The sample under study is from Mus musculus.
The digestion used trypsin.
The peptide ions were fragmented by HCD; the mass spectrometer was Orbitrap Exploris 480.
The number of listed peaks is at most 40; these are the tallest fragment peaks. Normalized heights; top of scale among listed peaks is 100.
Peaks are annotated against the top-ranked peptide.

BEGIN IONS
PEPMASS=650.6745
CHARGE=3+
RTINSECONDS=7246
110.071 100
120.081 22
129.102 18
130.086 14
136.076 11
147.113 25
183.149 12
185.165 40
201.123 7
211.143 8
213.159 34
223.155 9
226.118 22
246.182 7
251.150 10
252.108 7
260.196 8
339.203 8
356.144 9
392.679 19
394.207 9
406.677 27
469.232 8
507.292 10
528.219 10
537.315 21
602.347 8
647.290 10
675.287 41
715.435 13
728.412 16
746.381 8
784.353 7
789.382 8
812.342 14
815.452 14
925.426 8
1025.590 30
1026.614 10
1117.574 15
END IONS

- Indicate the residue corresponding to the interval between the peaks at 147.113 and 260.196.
  The spacing of 113.083 matches leucine or isoleucine (L/I), whose residue mass is 113.084.

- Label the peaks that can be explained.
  {"147.113": "y1 +K", "260.196": "y2 +L", "728.412": "y6", "815.452": "y7 +S", "1025.590": "y9 +PL", "252.108": "b2 +HN", "528.219": "b4 +FE", "675.287": "b5 +F", "812.342": "b6 +H", "406.677": "b6++", "925.426": "b7 +L", "789.382": "b13++", "129.102": "y1-H2O", "130.086": "y1-NH3", "1117.574": "b9-H2O", "647.290": "a5", "784.353": "a6", "183.149": "int. LP-CO", "201.123": "int. LS", "211.143": "int. LP", "223.155": "int. HL-CO", "251.150": "int. HL", "356.144": "int. PEE", "469.232": "int. PEEL", "110.071": "immonium H", "120.081": "immonium F"}

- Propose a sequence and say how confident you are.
    HNFEFHLPLSPEELLK (prob. 99%)

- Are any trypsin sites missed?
  Missed cleavages: none.

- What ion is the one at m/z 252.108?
  m/z: 252.108 | Ion: b2 | Description: the first 2 residues (HN), charge 1+

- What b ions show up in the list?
  b2, b4, b5, b6, b7 and b13.

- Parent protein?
  Condensin complex subunit 1 (Ncapd2, Q8K2Z4), residues 4 to 19.